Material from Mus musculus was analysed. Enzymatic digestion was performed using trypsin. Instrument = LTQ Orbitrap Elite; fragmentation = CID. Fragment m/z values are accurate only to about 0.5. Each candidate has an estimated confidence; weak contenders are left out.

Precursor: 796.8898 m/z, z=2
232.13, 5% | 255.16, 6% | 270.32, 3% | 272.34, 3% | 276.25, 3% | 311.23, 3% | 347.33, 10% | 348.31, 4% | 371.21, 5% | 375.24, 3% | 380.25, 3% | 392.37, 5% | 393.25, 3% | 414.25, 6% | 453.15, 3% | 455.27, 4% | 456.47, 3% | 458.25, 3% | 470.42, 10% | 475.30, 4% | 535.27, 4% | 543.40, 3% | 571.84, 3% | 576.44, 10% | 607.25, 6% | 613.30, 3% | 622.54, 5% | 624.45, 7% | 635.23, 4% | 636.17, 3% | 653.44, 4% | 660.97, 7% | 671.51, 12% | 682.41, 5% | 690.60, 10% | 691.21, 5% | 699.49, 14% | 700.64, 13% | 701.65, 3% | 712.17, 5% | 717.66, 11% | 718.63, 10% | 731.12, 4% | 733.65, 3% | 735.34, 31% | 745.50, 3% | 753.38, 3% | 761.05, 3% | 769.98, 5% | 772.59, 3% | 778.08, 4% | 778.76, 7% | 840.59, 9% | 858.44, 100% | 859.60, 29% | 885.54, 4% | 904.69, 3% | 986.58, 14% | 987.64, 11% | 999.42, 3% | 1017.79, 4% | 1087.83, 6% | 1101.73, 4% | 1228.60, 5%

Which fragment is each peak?
y2: 276.25
y3: 347.33
y4: 475.30
y5: 576.44
y6: 690.60
y8: 858.44
y9: 986.58
y12 2+: 653.44
b6: 607.25
b7: 735.34
y4-NH3: 458.25
y8-H2O: 840.59
b3-H2O: 270.32
b9-H2O: 885.54
b10-H2O: 999.42
b12-H2O: 1228.60
y8 M+1: 859.60
y9 M+1: 987.64

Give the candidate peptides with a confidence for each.
ISSM(+15.99)ATQPANTQATR (99%)

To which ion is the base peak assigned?
m/z 858.44 represents y8, namely the last 8 residues (PANTQATR), charge 1+.